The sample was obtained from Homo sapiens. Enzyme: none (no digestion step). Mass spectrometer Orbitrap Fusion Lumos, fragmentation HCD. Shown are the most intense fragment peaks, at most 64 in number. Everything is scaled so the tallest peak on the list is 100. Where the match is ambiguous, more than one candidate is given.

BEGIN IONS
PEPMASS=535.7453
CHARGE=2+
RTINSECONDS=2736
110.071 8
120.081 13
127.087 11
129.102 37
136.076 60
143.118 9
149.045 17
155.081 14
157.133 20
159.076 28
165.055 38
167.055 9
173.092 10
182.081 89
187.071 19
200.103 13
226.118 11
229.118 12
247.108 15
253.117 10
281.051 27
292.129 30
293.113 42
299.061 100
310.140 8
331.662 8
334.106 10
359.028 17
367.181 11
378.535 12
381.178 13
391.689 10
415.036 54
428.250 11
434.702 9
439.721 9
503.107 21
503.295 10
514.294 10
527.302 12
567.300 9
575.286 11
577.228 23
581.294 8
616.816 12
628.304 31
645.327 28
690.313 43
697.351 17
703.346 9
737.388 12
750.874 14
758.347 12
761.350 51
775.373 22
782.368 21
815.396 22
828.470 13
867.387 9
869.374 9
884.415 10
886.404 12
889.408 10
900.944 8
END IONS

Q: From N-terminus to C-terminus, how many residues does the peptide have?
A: It contains 9 residues.

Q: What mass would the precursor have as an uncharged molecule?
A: The calculation (m/z − 1.00728) × 2 returns 1069.476 Da.

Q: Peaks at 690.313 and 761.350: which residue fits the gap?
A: Delta = 71.037; match: alanine (A) (residue mass 71.037).

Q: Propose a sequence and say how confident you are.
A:
1. DAM[+15.9949]KDLAQY, 99%

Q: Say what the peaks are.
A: 136.076 immonium Y; 159.076 a2; 182.081 y1; 187.071 b2; 292.129 y2-H2O; 293.113 y2-NH3; 310.140 y2; 334.106 b3; 381.178 y3; 428.250 int KDLA; 577.228 b5; 690.313 b6; 697.351 b7-CH4SO; 737.388 y6; 761.350 b7; 867.387 y7-NH3; 884.415 y7; 889.408 b8

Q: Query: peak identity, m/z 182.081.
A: m/z 182.081 is due to y1, that is, the last residue (Y), charge 1+.